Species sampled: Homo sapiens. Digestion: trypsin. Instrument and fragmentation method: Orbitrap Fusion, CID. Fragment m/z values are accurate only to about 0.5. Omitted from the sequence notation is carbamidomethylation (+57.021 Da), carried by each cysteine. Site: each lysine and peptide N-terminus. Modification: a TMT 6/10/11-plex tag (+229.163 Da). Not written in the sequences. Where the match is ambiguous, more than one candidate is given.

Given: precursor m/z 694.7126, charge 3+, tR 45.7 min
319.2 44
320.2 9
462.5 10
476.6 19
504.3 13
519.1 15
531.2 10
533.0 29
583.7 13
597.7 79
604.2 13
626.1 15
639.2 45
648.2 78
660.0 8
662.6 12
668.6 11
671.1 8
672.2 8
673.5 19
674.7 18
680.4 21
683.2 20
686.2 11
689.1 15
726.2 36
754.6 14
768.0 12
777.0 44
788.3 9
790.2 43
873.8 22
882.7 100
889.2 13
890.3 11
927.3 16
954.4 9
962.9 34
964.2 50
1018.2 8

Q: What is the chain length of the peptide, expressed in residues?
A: It contains 15 residues.

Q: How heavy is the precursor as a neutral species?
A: 2081.116 Da, which is the difference m/z − 1.00728 multiplied by 3.

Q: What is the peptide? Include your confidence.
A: YKNSLETVGTPDSGR - high

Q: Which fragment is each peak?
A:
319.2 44 y(3)
320.2 9 ?
462.5 10 ?
476.6 19 ?
504.3 13 ?
519.1 15 ?
531.2 10 y(5)
533.0 29 b(5)^2
583.7 13 ?
597.7 79 b(6)^2
604.2 13 ?
626.1 15 ?
639.2 45 ?
648.2 78 b(7)^2
660.0 8 ?
662.6 12 ?
668.6 11 ?
671.1 8 ?
672.2 8 ?
673.5 19 ?
674.7 18 ?
680.4 21 ?
683.2 20 ?
686.2 11 ?
689.1 15 y(7)
726.2 36 b(9)^2
754.6 14 ?
768.0 12 ?
777.0 44 ?
788.3 9 y(8)
790.2 43 ?
873.8 22 ?
882.7 100 b(12)^2
889.2 13 y(9)
890.3 11 ?
927.3 16 ?
954.4 9 b(14)^2
962.9 34 ?
964.2 50 ?
1018.2 8 y(10)

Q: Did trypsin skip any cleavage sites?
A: Missed cleavage count: 1; located after K2.

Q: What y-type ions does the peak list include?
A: y3, y5, y7, y8, y9 and y10.

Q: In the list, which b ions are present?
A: b5, b6, b7, b9, b12 and b14.